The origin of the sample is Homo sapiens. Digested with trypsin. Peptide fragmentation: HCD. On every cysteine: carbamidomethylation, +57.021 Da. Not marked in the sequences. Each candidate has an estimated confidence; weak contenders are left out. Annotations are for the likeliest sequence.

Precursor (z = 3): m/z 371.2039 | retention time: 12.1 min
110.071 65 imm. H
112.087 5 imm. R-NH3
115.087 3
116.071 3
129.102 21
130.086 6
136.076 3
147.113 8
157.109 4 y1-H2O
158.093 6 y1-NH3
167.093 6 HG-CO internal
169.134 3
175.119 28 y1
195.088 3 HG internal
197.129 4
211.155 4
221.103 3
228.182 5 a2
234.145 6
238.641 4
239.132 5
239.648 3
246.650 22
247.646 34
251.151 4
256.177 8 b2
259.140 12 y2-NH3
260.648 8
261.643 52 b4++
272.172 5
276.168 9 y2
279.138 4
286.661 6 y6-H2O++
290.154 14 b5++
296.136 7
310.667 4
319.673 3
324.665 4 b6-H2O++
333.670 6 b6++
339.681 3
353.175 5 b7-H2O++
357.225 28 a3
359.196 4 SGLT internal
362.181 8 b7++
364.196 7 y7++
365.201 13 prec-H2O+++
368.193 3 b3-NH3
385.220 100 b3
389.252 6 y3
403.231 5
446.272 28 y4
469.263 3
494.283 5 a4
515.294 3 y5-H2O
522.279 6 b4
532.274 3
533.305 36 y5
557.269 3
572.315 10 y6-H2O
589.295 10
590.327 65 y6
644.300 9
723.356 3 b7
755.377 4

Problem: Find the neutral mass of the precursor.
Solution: That works out to 1110.590 Da: (m/z − 1.00728) × 3.

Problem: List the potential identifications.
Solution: RVEHGSGLTR
Estimated confidence: 99%
Competing matches: none in contention

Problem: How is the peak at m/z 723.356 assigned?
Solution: m/z 723.356 represents b7, namely the first 7 residues (RVEHGSG), charge 1+.

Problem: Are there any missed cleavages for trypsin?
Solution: 1 found, after R1.